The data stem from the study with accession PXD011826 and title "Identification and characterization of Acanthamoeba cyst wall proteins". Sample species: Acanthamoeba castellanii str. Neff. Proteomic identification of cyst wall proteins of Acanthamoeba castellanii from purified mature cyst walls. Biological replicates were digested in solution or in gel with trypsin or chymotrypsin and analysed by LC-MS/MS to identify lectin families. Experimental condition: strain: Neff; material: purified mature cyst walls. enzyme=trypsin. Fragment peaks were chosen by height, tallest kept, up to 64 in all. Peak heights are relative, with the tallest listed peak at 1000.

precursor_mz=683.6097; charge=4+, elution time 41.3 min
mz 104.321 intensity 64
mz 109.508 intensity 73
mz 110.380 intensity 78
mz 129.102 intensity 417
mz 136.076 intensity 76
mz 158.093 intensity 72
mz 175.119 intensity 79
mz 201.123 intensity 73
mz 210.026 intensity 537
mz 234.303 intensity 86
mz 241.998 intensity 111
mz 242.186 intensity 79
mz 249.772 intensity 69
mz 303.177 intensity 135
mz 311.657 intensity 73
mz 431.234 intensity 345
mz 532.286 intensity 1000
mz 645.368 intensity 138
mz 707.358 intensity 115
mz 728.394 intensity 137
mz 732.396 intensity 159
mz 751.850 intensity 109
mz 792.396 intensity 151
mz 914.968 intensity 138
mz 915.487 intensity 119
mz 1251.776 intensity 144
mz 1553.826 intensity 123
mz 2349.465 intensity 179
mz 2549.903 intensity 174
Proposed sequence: IKDLEEELDQLKELMATSLTQAGR - probable, 90%
Share of listed intensity explained: 47%; Cleavages seen: 9 of 23; Protein match: Calponin domain containing protein (ACA1_191880, L8GP96); Residues the ladder does not order: I1-K2, D3-E6, E7-E13, L14-T17, A22-G23
Peak annotations: 158.09 y1-NH3, 175.12 y1, 201.12 SL internal, 242.19 b2, 303.18 y3, 431.23 y4, 532.29 y5, 645.37 y6, 728.39 b6, 732.40 y7, 792.40 b13(2+)